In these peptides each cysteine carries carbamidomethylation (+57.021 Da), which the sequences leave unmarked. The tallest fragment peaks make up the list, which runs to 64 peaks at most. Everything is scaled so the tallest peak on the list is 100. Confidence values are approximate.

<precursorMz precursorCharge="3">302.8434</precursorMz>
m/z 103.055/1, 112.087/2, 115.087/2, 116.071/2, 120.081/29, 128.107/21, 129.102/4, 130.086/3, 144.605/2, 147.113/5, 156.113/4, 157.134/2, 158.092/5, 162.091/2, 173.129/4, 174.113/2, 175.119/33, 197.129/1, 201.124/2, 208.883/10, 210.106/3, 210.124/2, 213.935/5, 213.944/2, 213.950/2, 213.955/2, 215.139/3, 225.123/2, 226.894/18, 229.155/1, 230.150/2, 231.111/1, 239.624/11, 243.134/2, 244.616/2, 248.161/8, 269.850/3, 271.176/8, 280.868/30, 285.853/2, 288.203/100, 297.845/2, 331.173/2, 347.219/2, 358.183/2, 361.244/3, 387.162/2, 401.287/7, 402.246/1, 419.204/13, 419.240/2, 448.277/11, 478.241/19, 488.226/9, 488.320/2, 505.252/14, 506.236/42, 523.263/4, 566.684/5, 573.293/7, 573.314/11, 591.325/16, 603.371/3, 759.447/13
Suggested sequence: FRDSILR
How sure: almost certain, 98%
PTMs: none | Formula: C40H67N13O11 | Calculated monoisotopic mass: 905.5083 Da | Precursor error: +0.1 ppm | Explained intensity: 55% | Backbone bonds with an ion: 5 of 6 | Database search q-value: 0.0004 | Organism: Homo sapiens | Observed mass: 905.508 Da | Stretches of unproven order: R2-D3
Annotation:
112.09 → immonium R-NH3
120.08 → immonium F
144.61 → y2²⁺
158.09 → y1-NH3
173.13 → internal SI-CO
175.12 → y1
201.12 → internal SI
210.11 → b3²⁺
244.62 → b4-H2O²⁺
271.18 → y2-NH3
288.20 → y2
401.29 → y3
419.20 → b3
478.24 → a4
488.23 → b4-H2O
488.32 → y4
506.24 → b4
759.45 → y6

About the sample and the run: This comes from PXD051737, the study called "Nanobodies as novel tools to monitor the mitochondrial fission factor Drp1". The sample was prepared from Homo sapiens. Recorded for this sample: strain: HEK293; material: cell lysate pull-down (bound fraction); extract: nanotrap immunoprecipitation. The peptides result from digestion with trypsin. Acquired on Q Exactive HF. Fragment peaks have been charge-reduced to 1+ wherever their charge could be determined.